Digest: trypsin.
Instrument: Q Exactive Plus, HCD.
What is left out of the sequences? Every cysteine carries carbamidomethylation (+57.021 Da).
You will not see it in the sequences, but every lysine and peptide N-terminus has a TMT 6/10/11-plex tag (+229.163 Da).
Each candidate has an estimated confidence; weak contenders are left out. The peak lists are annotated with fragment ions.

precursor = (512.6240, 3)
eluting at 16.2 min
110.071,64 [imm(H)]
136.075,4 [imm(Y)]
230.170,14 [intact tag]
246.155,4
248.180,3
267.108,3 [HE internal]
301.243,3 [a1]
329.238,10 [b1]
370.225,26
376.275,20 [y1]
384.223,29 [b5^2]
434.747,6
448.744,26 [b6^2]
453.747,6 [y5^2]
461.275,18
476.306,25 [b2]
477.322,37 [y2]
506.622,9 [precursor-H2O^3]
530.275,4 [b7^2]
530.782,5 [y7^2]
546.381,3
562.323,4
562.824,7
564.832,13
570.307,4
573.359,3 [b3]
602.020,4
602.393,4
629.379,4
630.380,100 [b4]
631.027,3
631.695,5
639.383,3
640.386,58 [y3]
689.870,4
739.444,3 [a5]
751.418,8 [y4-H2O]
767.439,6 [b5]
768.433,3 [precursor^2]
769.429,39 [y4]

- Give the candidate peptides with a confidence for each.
  1) VFPGHEYTK | very strong